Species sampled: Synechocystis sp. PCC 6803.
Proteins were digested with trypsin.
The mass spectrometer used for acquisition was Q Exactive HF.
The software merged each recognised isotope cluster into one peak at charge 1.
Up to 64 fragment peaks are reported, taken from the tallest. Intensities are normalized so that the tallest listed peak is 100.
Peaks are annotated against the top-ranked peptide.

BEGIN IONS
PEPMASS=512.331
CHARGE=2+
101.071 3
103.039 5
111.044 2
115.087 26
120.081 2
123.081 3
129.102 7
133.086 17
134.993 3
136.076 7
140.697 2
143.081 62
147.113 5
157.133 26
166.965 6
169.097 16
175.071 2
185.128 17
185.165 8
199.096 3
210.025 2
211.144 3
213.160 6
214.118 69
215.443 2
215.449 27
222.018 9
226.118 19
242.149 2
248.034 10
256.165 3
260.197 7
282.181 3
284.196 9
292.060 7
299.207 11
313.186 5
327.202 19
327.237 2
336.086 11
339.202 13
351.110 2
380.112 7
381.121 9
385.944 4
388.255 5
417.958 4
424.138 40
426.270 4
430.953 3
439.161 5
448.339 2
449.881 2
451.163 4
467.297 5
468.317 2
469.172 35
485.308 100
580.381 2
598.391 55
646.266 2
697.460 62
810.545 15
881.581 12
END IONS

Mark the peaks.
y1 (147.113) | y2 (260.197) | y3 (388.255) | y4 (485.308) | y5 (598.391) | y6 (697.460) | y7 (810.545) | y8 (881.581) | b2 (143.081) | b3 (214.118) | b4 (327.202) | b5 (426.270) | y1-H2O (129.102) | y4-H2O (467.297) | a2 (115.087) | a4 (299.207) | internal AL-CO (157.133) | internal AL (185.128) | internal LV-CO (185.165) | internal LP (211.144) | internal LV (213.160) | internal PQ (226.118) | internal QL (242.149) | internal AAL (256.165) | internal ALV (284.196) | internal LPQ (339.202) | Imm-Q (101.071)

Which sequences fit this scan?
{"AAALVLPQLK": 0.99}

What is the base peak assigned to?
m/z 485.308 is due to y4, that is, the last 4 residues (PQLK), charge 1+.

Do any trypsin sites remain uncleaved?
Missed sites: 0.